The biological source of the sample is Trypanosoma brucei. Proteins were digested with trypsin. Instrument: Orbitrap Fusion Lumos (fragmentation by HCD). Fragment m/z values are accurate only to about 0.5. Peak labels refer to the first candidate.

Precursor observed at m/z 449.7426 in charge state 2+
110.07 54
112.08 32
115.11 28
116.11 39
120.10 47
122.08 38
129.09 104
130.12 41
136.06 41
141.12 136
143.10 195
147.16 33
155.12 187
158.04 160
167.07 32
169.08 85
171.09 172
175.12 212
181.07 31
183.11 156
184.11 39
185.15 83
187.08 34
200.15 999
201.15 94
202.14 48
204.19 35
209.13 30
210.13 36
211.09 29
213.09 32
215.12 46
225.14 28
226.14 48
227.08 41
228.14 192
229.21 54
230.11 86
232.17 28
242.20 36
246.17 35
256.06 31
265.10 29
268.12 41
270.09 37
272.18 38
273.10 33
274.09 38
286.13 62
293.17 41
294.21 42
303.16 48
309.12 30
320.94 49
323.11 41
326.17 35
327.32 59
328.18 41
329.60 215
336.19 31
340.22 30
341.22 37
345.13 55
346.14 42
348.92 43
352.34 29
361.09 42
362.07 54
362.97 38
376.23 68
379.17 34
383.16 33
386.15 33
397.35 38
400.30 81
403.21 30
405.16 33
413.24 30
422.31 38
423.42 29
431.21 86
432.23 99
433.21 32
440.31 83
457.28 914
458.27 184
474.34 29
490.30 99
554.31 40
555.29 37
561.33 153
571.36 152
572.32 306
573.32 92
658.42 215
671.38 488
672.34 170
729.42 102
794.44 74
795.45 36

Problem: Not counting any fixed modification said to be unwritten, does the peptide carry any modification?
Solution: No, nothing to report.

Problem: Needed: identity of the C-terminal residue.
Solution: The residue is arginine (R).

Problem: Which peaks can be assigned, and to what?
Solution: 200.15 a2+, 457.28 y5+, 671.38 y7+, 572.32 y6+, 175.12 y1+, 228.14 b2+, 458.27 y5+ isotope, 672.34 y7+ isotope, 158.04 y1-NH3+, 573.32 y6+ isotope, 400.30 y4+, 286.13 y3-NH3+, 303.16 y3+, 215.12 y2-NH3+, 554.31 y6-H2O+, 210.13 b2-H2O+, 309.12 b3-H2O+, 232.17 y2+

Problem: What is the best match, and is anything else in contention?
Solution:
  NIVDGPAGR: 99%

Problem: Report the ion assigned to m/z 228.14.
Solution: m/z 228.14: b2+, the first 2 residues (NI), charge 1+.

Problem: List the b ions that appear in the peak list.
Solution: b2.

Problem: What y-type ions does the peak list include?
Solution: y1, y2, y3, y4, y5, y6 and y7.